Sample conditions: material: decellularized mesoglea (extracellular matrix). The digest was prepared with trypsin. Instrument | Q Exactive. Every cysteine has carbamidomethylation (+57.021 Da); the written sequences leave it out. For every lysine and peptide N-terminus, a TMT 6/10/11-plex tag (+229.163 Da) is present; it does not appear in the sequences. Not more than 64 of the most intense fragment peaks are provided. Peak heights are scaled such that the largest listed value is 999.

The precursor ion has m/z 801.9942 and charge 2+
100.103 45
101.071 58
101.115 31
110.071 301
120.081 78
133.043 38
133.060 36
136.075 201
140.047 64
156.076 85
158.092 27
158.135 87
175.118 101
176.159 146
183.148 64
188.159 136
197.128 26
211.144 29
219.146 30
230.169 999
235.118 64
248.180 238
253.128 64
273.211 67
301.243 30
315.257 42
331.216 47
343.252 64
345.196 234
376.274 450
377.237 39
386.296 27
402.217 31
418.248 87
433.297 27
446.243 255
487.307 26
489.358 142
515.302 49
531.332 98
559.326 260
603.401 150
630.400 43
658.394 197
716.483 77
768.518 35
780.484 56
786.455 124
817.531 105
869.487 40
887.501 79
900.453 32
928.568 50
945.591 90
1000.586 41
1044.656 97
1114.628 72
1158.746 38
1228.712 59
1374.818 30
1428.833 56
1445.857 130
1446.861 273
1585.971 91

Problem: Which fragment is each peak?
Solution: imm(Q) at 101.071, whole tag at 230.169, b1 at 345.196, y1 at 376.274, a2 at 418.248, b2 at 446.243, y2 at 489.358, a3 at 531.332, b3 at 559.326, y3 at 603.401, a4 at 630.400, b4 at 658.394, y4 at 716.483, b5 at 786.455, y5 at 817.531, b6-H2O at 869.487, b6 at 887.501, y6-NH3 at 928.568, y6 at 945.591, b7 at 1000.586, y7 at 1044.656, b8 at 1114.628

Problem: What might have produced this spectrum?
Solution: DTIVQTLNIK
Assignment confidence: 0.99